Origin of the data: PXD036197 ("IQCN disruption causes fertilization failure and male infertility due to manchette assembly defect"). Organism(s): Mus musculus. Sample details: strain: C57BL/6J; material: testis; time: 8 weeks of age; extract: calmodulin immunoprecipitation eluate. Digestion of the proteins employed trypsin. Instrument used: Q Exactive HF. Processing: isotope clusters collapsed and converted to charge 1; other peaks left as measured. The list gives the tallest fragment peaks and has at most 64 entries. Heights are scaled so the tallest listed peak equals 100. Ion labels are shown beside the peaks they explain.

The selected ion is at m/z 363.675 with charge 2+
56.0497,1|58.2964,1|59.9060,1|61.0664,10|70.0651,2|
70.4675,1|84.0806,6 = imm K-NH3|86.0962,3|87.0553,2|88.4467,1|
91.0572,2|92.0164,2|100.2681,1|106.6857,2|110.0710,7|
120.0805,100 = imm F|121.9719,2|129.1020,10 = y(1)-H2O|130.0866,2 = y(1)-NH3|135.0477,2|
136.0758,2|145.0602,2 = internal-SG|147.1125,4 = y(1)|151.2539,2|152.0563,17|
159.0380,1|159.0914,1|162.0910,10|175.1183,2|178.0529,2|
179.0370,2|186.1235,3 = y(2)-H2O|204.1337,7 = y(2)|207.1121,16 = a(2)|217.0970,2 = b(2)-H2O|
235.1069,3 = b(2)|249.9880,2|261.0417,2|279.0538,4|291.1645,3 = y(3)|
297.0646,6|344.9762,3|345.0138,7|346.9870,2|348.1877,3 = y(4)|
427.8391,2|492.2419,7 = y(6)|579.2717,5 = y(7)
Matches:
- FSGSGSGK [almost certain, 99%]
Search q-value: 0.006; Observed mass: 725.335 Da